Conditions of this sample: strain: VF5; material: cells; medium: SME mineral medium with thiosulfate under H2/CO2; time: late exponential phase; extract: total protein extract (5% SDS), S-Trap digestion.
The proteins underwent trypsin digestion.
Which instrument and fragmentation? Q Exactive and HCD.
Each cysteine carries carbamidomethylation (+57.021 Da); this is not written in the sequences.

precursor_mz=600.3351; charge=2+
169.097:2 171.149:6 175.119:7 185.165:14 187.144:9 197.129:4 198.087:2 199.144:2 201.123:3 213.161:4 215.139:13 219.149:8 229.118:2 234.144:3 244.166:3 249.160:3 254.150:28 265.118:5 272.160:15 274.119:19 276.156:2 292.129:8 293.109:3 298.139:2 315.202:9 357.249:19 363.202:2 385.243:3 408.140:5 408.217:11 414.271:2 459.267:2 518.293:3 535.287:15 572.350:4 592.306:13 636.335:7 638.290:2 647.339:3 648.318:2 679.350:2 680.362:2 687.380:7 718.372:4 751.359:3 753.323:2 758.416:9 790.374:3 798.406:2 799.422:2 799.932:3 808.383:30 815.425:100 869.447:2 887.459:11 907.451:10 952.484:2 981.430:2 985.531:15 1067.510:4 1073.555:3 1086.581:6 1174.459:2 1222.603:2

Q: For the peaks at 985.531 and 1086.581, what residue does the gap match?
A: A gap of 101.050 fits threonine (T), residue mass 101.048.

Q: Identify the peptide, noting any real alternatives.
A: ITGIPAETIER
Assignment confidence: confident, 99%
Could also be: none

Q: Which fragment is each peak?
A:
169.097  int. PA
175.119  y1
187.144  a2
197.129  b2-H2O
215.139  b2
244.166  a3
254.150  b3-H2O
272.160  b3
298.139  int. PAE
357.249  a4
385.243  b4
408.217  y7^2
518.293  y4
647.339  y5
718.372  y6
798.406  y7-NH3
815.425  y7
985.531  y9
1086.581  y10

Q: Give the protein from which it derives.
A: DMSO reductase chain A (dmsA, O67280), residues 371 to 381.

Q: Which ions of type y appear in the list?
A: y1, y4, y5, y6, y7, y9 and y10.

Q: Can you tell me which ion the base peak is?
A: The signal at m/z 815.425 is annotated y7: the last 7 residues (PAETIER), charge 1+.